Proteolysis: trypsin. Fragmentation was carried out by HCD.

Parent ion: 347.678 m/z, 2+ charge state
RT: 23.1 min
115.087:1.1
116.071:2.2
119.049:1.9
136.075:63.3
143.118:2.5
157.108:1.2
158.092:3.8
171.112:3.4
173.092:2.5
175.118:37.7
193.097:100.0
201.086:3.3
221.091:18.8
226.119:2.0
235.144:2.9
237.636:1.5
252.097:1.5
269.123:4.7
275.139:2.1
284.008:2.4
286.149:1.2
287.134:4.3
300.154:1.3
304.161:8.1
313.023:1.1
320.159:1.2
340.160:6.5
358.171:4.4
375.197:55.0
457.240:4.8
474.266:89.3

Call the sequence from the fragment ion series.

Charge 2+ and m/z 347.678 put the neutral mass of the precursor at 693.341 Da.

y ions: C-terminus first, starting mass water plus a proton (19.018):
y1 175.118: +156.100 = R
y2 304.161: +129.043 = E
y3 375.197: +71.036 = A
y4 474.266: +99.069 = V
Spacing between the final y ion and MH+: 220.08 = possibly G + Y (order not shown)

In the b series, reading runs from the N-terminus and begins at a proton (1.007):
b2 221.091: +220.084 = possibly G + Y (order not shown)
b3 320.159: +99.068 = V
From the last b ion up to MH+ less water: 356.18 = a stretch of undetermined residues

Combined: <220.084>VAER. These steps give only the mass of each gap.

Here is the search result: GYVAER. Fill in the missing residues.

GY accounts for the 220.084 gap (calc. 220.085).
Peptide mass: 693.345 Da (calculated).

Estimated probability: 0.90
Assigned peaks: 136.075 (imm(Y)) | 143.118 (internal VA-CO) | 157.108 (y1-H2O) | 158.092 (y1-NH3) | 171.112 (internal VA) | 173.092 (internal AE-CO) | 175.118 (y1) | 193.097 (a2) | 201.086 (internal AE) | 221.091 (b2) | 237.636 (y4++) | 286.149 (y2-H2O) | 287.134 (y2-NH3) | 300.154 (internal VAE) | 304.161 (y2) | 320.159 (b3) | 358.171 (y3-NH3) | 375.197 (y3) | 457.240 (y4-NH3) | 474.266 (y4)